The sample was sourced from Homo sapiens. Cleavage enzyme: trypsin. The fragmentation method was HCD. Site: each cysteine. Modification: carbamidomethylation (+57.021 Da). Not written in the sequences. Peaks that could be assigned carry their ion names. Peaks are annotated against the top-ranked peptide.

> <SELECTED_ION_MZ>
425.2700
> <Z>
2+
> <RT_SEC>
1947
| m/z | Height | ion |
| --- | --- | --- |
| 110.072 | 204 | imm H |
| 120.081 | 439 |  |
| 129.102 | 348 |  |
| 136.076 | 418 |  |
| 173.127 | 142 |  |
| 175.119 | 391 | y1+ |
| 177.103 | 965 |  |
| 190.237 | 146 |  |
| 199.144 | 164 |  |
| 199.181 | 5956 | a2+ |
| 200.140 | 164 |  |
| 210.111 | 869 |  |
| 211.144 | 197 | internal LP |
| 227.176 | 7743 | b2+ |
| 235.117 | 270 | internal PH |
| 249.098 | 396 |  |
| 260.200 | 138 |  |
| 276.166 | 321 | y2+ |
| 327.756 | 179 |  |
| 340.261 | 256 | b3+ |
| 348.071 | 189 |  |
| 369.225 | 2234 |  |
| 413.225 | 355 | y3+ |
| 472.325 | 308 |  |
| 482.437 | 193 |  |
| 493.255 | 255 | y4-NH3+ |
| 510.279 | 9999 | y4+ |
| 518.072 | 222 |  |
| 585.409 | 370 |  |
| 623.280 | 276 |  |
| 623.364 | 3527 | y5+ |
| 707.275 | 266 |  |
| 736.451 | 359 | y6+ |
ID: LLLPHTR - 65%; or LLIPHTR - 35%